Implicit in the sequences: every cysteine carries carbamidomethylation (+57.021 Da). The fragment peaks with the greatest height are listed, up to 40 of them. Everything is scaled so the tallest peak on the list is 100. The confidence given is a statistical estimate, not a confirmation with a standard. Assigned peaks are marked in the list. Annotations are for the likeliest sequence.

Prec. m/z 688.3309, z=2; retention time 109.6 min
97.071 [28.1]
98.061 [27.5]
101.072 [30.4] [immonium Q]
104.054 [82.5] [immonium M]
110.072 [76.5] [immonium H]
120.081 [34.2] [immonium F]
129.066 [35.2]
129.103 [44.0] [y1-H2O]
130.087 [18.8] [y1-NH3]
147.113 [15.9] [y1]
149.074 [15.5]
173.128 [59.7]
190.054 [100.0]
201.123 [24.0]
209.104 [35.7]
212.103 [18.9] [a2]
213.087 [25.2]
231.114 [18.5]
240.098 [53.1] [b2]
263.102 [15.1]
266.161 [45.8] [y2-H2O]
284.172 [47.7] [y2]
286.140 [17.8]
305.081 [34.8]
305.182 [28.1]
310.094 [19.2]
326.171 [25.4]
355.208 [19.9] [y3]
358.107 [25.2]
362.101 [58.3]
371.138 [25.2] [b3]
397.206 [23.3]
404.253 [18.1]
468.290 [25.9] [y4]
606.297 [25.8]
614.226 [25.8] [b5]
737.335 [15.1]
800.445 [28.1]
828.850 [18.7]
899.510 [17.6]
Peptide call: (pyro)-QQMQDFFLAHK
Confidence: 99%
Other candidates: none
Modified residues: cyclisation to pyroglutamate on the N-terminus
Molecular formula: C63H90N16O17S
Theoretical neutral mass: 1374.6391 Da
Mass error: +5.9 ppm
Matched intensity: 43%
Order taken from the database: Q1-Q2, Q4-D5

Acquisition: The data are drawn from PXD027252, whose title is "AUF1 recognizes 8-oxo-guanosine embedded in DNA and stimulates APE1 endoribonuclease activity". Sample species: Homo sapiens. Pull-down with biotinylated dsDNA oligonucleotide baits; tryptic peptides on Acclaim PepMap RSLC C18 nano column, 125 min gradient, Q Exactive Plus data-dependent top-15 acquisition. Digested with trypsin. Peptides were fragmented with HCD.